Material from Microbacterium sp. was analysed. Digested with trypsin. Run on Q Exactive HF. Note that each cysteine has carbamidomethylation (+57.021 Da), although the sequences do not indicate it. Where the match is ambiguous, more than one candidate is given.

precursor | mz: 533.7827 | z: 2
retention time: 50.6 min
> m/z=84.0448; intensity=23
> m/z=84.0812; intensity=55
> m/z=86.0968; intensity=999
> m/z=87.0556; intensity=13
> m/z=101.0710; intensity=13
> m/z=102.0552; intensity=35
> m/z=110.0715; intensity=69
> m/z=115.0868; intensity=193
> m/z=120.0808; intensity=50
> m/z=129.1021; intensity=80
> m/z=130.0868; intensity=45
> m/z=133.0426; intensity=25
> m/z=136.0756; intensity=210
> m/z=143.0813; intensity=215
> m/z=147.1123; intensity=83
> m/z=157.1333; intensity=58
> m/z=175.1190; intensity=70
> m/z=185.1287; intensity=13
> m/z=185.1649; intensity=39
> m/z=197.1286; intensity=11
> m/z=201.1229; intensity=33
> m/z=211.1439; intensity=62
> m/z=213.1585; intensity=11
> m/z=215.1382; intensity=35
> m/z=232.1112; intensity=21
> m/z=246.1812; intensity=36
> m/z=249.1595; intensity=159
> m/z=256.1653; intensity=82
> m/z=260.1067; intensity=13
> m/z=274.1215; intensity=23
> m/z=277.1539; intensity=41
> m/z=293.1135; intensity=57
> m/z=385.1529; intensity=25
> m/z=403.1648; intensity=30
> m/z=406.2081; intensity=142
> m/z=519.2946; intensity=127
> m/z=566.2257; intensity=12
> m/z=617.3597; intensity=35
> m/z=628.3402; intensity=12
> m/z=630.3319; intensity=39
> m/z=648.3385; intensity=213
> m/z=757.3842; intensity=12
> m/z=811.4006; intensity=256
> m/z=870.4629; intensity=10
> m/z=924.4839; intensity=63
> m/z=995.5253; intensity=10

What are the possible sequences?
AALYEICVK - 0.99

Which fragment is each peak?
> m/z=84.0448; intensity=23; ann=imm E-H2O
> m/z=84.0812; intensity=55; ann=imm K-NH3
> m/z=86.0968; intensity=999; ann=imm L/I
> m/z=87.0556; intensity=13; ann=unassigned
> m/z=101.0710; intensity=13; ann=unassigned
> m/z=102.0552; intensity=35; ann=imm E
> m/z=110.0715; intensity=69; ann=unassigned
> m/z=115.0868; intensity=193; ann=a2
> m/z=120.0808; intensity=50; ann=unassigned
> m/z=129.1021; intensity=80; ann=y1-H2O
> m/z=130.0868; intensity=45; ann=y1-NH3
> m/z=133.0426; intensity=25; ann=imm C(cam)
> m/z=136.0756; intensity=210; ann=imm Y
> m/z=143.0813; intensity=215; ann=b2
> m/z=147.1123; intensity=83; ann=y1
> m/z=157.1333; intensity=58; ann=int. AL-CO
> m/z=175.1190; intensity=70; ann=unassigned
> m/z=185.1287; intensity=13; ann=int. AL
> m/z=185.1649; intensity=39; ann=unassigned
> m/z=197.1286; intensity=11; ann=unassigned
> m/z=201.1229; intensity=33; ann=unassigned
> m/z=211.1439; intensity=62; ann=unassigned
> m/z=213.1585; intensity=11; ann=unassigned
> m/z=215.1382; intensity=35; ann=unassigned
> m/z=232.1112; intensity=21; ann=int. CV-CO
> m/z=246.1812; intensity=36; ann=y2
> m/z=249.1595; intensity=159; ann=int. LY-CO
> m/z=256.1653; intensity=82; ann=b3
> m/z=260.1067; intensity=13; ann=int. CV
> m/z=274.1215; intensity=23; ann=int. IC
> m/z=277.1539; intensity=41; ann=int. LY
> m/z=293.1135; intensity=57; ann=int. YE
> m/z=385.1529; intensity=25; ann=int. EIC-H2O
> m/z=403.1648; intensity=30; ann=int. EIC
> m/z=406.2081; intensity=142; ann=y3
> m/z=519.2946; intensity=127; ann=y4
> m/z=566.2257; intensity=12; ann=int. YEIC
> m/z=617.3597; intensity=35; ann=unassigned
> m/z=628.3402; intensity=12; ann=unassigned
> m/z=630.3319; intensity=39; ann=y5-H2O
> m/z=648.3385; intensity=213; ann=y5
> m/z=757.3842; intensity=12; ann=unassigned
> m/z=811.4006; intensity=256; ann=y6
> m/z=870.4629; intensity=10; ann=unassigned
> m/z=924.4839; intensity=63; ann=y7
> m/z=995.5253; intensity=10; ann=y8
Looks chimeric with: DRLDKELIGNVSLK [z=3] - y6 617.3597, b5 628.3402, b6 757.3842, b7 870.4629